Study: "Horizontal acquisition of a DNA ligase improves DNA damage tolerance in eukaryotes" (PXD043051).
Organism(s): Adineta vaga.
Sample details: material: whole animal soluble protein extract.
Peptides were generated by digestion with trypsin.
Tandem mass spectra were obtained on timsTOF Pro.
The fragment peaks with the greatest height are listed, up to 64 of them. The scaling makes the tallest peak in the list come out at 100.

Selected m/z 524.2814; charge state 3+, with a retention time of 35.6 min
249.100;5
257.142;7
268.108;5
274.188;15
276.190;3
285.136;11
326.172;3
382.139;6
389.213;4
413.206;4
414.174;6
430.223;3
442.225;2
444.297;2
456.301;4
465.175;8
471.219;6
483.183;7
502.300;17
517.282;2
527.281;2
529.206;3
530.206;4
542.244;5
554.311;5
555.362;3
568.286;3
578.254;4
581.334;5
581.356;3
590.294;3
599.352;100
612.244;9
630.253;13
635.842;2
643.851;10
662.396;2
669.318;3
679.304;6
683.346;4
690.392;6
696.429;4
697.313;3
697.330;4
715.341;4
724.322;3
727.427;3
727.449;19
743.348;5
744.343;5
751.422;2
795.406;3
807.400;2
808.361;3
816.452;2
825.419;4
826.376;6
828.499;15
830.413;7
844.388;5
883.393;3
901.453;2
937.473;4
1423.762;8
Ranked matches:
- FHEDTLTKPLDVR, probability 0.99
Mods: none | Theoretical neutral mass: 1569.8151 Da | Precursor mass error: +4.6 ppm | Matched intensity: 64% | Bond coverage: 11 of 12 | Neutral mass: 1569.822 Da
Peak labels: a2 = 257.142 | y2 = 274.188 | b2 = 285.136 | internal PLD = 326.172 | internal HED = 382.139 | y3 = 389.213 | b3 = 414.174 | internal HEDT = 483.183 | y4 = 502.300 | b4 = 529.206 | y5-H2O = 581.334 | y5 = 599.352 | b5-H2O = 612.244 | b5 = 630.253 | y11^2 = 643.851 | a6 = 715.341 | y6 = 727.449 | b6 = 743.348 | b7-H2O = 826.376 | y7 = 828.499 | b7 = 844.388 | y12 = 1423.762